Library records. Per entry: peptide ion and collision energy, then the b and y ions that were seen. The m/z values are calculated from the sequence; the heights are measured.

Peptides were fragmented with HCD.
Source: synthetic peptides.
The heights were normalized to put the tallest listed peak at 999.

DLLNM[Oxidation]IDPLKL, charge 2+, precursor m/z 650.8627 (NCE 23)
<pre>
(132.102 | 67) "y1"
(229.118 | 912) "b2"
(260.197 | 608) "y2"
(342.202 | 349) "b3"
(373.281 | 38) "y3"
(423.244 | 13) "y7^2"
(456.245 | 116) "b4"
(470.334 | 999) "y4"
(480.265 | 214) "y8^2"
(536.807 | 859) "y9^2"
(585.361 | 378) "y5"
(593.349 | 71) "y10^2"
(603.281 | 371) "b5"
(698.445 | 252) "y6"
(716.365 | 237) "b6"
(831.392 | 427) "b7"
(845.480 | 220) "y7"
(928.444 | 51) "b8"
(959.523 | 889) "y8"
(1041.529 | 686) "b9"
(1072.607 | 381) "y9"
(1169.623 | 54) "b10"
</pre>

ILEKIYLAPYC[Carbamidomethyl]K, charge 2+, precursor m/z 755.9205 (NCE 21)
<pre>
(147.113 | 64) "y1"
(227.175 | 110) "b2"
(356.218 | 101) "b3"
(484.313 | 197) "b4"
(567.260 | 999) "y4"
(578.315 | 222) "y9^2"
(597.397 | 513) "b5"
(638.297 | 673) "y5"
(642.836 | 376) "y10^2"
(751.381 | 286) "y6"
(760.460 | 240) "b6"
(873.544 | 565) "b7"
(914.444 | 956) "y7"
(944.582 | 975) "b8"
(1027.528 | 501) "y8"
(1155.623 | 87) "y9"
(1204.698 | 188) "b10"
(1284.666 | 118) "y10"
(1364.728 | 78) "b11"
</pre>

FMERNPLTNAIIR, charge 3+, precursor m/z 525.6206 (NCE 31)
<pre>
(175.119 | 88) "y1"
(279.116 | 52) "b2"
(288.203 | 89) "y2"
(339.655 | 79) "b5^2"
(388.181 | 195) "b6^2"
(401.287 | 141) "y3"
(444.723 | 11) "b7^2"
(449.279 | 12) "y8^2"
(472.324 | 147) "y4"
(495.247 | 44) "b8^2"
(564.260 | 12) "b4"
(584.352 | 43) "y10^2"
(586.367 | 407) "y5"
(648.873 | 408) "y11^2"
(678.303 | 623) "b5"
(687.415 | 999) "y6"
(714.393 | 260) "y12^2"
(800.499 | 39) "y7"
(888.440 | 87) "b7"
(989.487 | 14) "b8"
</pre>

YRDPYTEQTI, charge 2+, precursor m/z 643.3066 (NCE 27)
<pre>
(132.102 | 210) "y1"
(233.150 | 719) "y2"
(320.172 | 95) "b2"
(361.208 | 82) "y3"
(398.685 | 67) "b6^2"
(435.199 | 208) "b3"
(463.206 | 136) "b7^2"
(490.251 | 18) "y4"
(527.235 | 179) "b8^2"
(532.251 | 34) "b4"
(577.759 | 444) "b9^2"
(591.298 | 24) "y5"
(695.315 | 519) "b5"
(796.362 | 477) "b6"
(851.415 | 23) "y7"
(925.405 | 924) "b7"
(966.441 | 10) "y8"
(1053.464 | 999) "b8"
(1154.511 | 203) "b9"
</pre>

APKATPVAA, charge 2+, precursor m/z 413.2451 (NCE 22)
<pre>
(161.092 | 639) "y2"
(169.097 | 16) "b2"
(260.160 | 8) "y3"
(283.668 | 169) "b6^2"
(333.203 | 207) "b7^2"
(357.213 | 55) "y4"
(368.229 | 18) "b4"
(368.721 | 512) "b8^2"
(377.727 | 54) "y8^2"
(458.261 | 7) "y5"
(469.277 | 112) "b5"
(529.298 | 3) "y6"
(566.330 | 23) "b6"
(657.393 | 30) "y7"
(665.398 | 999) "b7"
(736.435 | 161) "b8"
(754.446 | 14) "y8"
</pre>

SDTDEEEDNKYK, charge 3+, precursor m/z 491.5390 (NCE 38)
<pre>
(147.113 | 999) "y1"
(203.066 | 685) "b2"
(310.176 | 446) "y2"
(438.271 | 224) "y3"
(552.314 | 309) "y4"
(585.251 | 170) "y9^2"
(667.341 | 319) "y5"
(796.384 | 350) "y6"
(925.426 | 469) "y7"
(1054.469 | 140) "y8"
</pre>

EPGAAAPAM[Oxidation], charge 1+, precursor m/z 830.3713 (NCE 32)
<pre>
(166.053 | 148) "y1"
(237.090 | 115) "y2"
(334.143 | 999) "y3"
(355.161 | 10) "b4"
(405.180 | 223) "y4"
(426.198 | 62) "b5"
(476.217 | 15) "y5"
(497.235 | 176) "b6"
(594.288 | 9) "b7"
(665.325 | 11) "b8"
</pre>